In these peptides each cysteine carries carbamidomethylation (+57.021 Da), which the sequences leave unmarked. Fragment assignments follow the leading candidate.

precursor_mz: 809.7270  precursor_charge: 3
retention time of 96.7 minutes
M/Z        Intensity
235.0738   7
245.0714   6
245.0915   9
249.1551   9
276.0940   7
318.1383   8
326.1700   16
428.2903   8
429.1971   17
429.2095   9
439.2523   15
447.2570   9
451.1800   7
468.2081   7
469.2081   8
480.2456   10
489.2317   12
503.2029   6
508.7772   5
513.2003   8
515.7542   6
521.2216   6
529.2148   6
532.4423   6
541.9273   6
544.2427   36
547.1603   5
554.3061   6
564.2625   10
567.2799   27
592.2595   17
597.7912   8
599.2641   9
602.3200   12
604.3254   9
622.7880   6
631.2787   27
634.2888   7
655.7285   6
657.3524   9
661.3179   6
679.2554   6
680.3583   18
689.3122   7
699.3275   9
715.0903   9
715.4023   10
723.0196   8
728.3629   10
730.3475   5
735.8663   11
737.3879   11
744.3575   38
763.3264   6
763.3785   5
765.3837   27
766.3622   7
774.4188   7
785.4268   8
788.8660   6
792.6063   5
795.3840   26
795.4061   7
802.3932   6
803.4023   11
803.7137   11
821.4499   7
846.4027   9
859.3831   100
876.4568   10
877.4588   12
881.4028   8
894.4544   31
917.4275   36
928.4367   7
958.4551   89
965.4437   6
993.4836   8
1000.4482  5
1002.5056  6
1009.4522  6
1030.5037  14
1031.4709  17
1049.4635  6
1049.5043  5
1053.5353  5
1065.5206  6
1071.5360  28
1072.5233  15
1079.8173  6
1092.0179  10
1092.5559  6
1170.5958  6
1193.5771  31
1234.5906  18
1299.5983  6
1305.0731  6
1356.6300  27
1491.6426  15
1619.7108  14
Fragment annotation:
859.3831,y7
958.4551,y8
744.3575,y6
544.2427,y4
917.4275,b8
1193.5771,b10
894.4544,y8-CH4SO
1071.5360,y9
1356.6300,b11
567.2799,y5-CH4SO
631.2787,y5
765.3837,int PIDLYY
795.3840,y7-CH4SO
680.3583,y6-CH4SO
1234.5906,y10
592.2595,b5
429.1971,b4
326.1700,int PID
439.2523,int PIDL
1030.5037,b9
489.2317,int DYPI
602.3200,int PIDLY
803.7137,precursor-H2O+++
480.2456,y4-CH4SO
564.2625,a5
699.3275,y11++
235.0738,int SM(ox)
689.3122,b6
1170.5958,y10-CH4SO
661.3179,a6
802.3932,b7
1002.5056,a9
1053.5353,y9-H2O
Top candidate: LAEDYPIDLYYLVDLSYSM(ox)K
Confidence: 0.99
Mods: oxidation on M19
Formula: C113H167N21O36S
Monoisotopic mass: 2426.1603 Da
Precursor mass error: -0.5 ppm
Intensity explained: 59%
Bond coverage: 13 of 19
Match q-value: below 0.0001
Protein: Integrin beta (ITB1, C0HBK5)
Precursor neutral mass: 2426.159 Da
Order not shown by the fragments: L1-D4, Y17-K20

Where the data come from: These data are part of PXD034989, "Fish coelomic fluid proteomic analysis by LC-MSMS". The sample was digested using trypsin. Instrument | timsTOF Pro.